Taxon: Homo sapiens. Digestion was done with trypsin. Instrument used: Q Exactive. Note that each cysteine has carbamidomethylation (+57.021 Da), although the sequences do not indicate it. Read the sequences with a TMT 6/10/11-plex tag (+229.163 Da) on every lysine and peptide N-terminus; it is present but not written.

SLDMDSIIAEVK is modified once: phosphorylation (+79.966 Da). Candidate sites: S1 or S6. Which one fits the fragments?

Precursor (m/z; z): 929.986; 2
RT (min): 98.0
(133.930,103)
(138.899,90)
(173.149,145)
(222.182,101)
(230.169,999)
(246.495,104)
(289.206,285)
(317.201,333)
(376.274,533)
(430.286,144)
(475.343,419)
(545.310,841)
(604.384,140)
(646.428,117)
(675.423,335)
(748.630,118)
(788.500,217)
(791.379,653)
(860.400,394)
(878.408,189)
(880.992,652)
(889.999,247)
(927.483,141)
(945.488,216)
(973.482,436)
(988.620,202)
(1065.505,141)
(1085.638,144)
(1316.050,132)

S6 is the modified position, so the peptide reads SLDMDS[Phospho]IIAEVK. The ions b1 at 317.201, b3 at 545.310 and b5 at 791.379 fit S6 and not S1.

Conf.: secure
Fragment annotation:
230.169: whole tag
289.206: a1
317.201: b1
376.274: y1
430.286: b2
475.343: y2
545.310: b3
604.384: y3
675.423: y4
788.500: y5
791.379: b5
860.400: b6-H3PO4
880.992: prec-H3PO4^2
973.482: b7-H3PO4
1085.638: y8-H3PO4